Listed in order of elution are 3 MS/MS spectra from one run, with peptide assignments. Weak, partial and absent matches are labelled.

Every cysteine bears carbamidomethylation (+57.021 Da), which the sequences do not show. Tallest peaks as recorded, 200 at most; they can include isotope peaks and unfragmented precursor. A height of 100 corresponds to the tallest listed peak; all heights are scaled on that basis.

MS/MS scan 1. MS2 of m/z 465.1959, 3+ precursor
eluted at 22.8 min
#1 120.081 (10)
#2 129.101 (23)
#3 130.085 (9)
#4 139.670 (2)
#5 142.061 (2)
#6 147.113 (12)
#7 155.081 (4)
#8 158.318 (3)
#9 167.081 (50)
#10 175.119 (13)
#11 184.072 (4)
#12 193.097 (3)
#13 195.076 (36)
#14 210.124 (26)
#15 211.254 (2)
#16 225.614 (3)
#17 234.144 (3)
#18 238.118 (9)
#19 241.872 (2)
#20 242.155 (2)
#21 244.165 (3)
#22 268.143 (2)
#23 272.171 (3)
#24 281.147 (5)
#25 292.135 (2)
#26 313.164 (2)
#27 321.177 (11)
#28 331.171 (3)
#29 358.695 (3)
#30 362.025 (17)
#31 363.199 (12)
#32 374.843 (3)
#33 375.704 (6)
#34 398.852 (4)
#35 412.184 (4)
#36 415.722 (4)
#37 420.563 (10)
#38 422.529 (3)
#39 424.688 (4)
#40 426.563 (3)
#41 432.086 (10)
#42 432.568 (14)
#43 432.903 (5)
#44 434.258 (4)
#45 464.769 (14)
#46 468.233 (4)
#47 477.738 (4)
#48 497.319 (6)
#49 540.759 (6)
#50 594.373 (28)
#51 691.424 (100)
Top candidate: TNS[+79.9663]GGGDGPHISSK
Confidence: moderate, 80%
Close rivals: T[+79.9663]NSGGGDGPHISSK - very weak, 10%
The site of the modification is ambiguous.
Precursor neutral mass: 1392.566 Da
Fragment ions for the leading candidate: y1-H2O 129.101; y1-NH3 130.085; y1 147.113; y2 234.144; y3 321.177; y7++ 363.199; y4 434.258; y10++ 477.738; y12-H3PO4++ 540.759

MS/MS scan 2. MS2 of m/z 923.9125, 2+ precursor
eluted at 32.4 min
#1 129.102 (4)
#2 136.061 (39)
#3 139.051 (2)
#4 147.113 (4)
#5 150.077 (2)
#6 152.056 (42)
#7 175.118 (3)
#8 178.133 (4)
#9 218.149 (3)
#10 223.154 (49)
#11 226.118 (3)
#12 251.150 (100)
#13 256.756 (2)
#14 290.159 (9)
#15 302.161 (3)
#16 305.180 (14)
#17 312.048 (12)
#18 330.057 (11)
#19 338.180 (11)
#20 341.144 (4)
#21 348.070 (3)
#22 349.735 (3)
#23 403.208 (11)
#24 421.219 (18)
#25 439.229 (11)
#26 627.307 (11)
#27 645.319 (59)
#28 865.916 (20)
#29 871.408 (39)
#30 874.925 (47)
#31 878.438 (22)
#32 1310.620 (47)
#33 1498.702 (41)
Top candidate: HLSTPSSVS[+79.9663]PEPQDSAK
Confidence: weak, 60%
Close rivals: HLSTPSS[+79.9663]VSPEPQDSAK - very weak, 25%; HLSTPS[+79.9663]SVSPEPQDSAK - very weak, 10%
The site of the modification is ambiguous.
Precursor neutral mass: 1845.810 Da
Fragment ions for the leading candidate: y1-H2O 129.102; y1 147.113; y2 218.149; a2 223.154; PQ internal 226.118; b2 251.150; y3 305.180; b3 338.180; PQD internal 341.144; b4-H2O 421.219; b4 439.229; y6-H2O 627.307; y6 645.319; y8 871.408; precursor-H3PO4++ 874.925; b9-H3PO4 878.438; y13-H3PO4 1310.620; y15-H3PO4 1498.702

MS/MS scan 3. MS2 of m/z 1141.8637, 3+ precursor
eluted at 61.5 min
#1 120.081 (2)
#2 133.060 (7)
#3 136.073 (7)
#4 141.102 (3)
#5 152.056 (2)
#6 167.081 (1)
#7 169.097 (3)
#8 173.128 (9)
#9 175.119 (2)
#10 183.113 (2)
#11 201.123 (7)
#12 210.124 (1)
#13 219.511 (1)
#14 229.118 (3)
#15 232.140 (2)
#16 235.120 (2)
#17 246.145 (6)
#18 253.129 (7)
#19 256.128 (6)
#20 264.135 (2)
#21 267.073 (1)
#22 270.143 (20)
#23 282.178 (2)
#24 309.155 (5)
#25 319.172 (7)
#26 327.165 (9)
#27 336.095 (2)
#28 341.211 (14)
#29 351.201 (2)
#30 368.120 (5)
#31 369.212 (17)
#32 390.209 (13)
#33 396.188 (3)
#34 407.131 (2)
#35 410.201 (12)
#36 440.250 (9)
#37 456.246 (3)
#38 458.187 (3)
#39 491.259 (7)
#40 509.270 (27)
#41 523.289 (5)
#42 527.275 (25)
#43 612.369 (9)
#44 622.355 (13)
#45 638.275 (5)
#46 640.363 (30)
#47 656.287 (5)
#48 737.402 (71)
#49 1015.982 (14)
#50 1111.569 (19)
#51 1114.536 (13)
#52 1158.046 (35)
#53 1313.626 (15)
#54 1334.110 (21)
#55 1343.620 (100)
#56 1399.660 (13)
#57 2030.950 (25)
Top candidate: SIS[+79.9663]VSALPASDSPTPSFSEGLSDTCIPLHASGR
Confidence: moderate, 75%
Close rivals: SISVS[+79.9663]ALPASDSPTPSFSEGLSDTCIPLHASGR - very weak, 10%; S[+79.9663]ISVSALPASDSPTPSFSEGLSDTCIPLHASGR - very weak, 5%
The site of the modification is ambiguous.
Precursor neutral mass: 3422.569 Da
Fragment ions for the leading candidate: Imm-F 120.081; PA-CO internal 141.102; PA internal 169.097; a2 173.128; y1 175.119; b2-H2O 183.113; b2 201.123; y2 232.140; PAS internal 256.128; y5++ 264.135; S[+79.9663]V internal 267.073; b3-H3PO4 270.143; y3 319.172; b3 368.120; SALP internal 369.212; y4 390.209; b5-H3PO4 456.246; PASDS internal 458.187; y7 737.402; y19++ 1015.982; y10 1111.569; y12 1313.626; y26++ 1343.620; y19 2030.950

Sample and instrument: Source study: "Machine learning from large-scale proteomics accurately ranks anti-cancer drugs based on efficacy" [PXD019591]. The sample is from Homo sapiens. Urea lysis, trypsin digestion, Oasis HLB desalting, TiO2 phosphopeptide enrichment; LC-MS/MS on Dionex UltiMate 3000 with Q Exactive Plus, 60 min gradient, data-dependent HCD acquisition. Conditions of this sample: material: cancer cell line. Digestion was done with trypsin. Instrument | Q Exactive Plus.